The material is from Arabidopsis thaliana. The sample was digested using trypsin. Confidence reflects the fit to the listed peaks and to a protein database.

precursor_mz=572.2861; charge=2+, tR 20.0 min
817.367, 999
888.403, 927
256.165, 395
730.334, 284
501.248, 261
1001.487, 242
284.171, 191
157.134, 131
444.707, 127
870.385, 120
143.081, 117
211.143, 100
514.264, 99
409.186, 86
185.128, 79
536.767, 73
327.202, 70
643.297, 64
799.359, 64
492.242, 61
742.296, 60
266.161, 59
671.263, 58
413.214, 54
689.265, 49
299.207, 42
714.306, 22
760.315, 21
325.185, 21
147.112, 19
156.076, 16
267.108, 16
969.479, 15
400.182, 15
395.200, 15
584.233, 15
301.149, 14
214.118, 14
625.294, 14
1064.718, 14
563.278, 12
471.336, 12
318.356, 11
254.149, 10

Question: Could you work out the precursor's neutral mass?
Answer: 1142.558 Da, the result of (m/z minus 1.00728) times 2.

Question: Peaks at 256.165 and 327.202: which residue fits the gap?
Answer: The spacing comes out at 71.037. That corresponds to alanine (A), residue mass 71.037.

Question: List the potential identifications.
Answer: AALASSETEHK
How sure: near certain

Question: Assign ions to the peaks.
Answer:
147.11 y1 +K
284.17 y2 +H
413.21 y3 +E
514.26 y4 +T
643.30 y5 +E
730.33 y6 +S
817.37 y7 +S
409.19 y7 2+
888.40 y8 +A
444.71 y8 2+
1001.49 y9 +L
501.25 y9 2+
536.77 y10 2+ +A
143.08 b2 +AA
256.17 b3 +L
327.20 b4 +A
266.16 y2-H2O
395.20 y3-H2O
625.29 y5-H2O
799.36 y7-H2O
400.18 y7-H2O 2+
870.39 y8-H2O
492.24 y9-H2O 2+
299.21 a4
563.28 precursor-H2O 2+
157.13 internal AL-CO
185.13 internal AL
267.11 internal EH